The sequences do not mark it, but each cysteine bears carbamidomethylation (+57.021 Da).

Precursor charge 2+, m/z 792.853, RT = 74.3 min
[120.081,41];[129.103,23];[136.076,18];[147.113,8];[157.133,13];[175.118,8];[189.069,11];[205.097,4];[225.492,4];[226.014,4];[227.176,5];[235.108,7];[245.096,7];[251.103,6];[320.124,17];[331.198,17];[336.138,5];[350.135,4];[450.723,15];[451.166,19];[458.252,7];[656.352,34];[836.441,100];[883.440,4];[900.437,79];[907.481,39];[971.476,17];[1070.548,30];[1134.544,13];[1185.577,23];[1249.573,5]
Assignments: y1 +R 175.12; y3 +PW 458.25; y5 +PT 656.35; y7 +PM[+15.9949] 900.44; y7++ 450.72; y8 +A 971.48; y9 +Y 1134.54; y10 +D 1249.57; b2 +MG 189.07; b3 +F 336.14; b4 +D 451.17; y7-CH4SO 836.44; y8-CH4SO 907.48; y9-CH4SO 1070.55; y10-CH4SO 1185.58; int GF 205.10; int YA 235.11; int PM[+15.9949] 245.10; int GFD 320.12; int DYA 350.14; imm. F 120.08; imm. Y 136.08
Top candidate: MGFDYAPM[+15.9949]PTPWR, probability 0.99
Bond coverage: 8 of 12

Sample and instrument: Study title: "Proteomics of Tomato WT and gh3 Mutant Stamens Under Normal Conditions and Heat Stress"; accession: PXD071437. The sample was sourced from Solanum lycopersicum. The sample: strain: Micro-Tom; material: stamens from 10 mm floral buds. Cleavage enzyme: trypsin. MS/MS acquired on Q Exactive.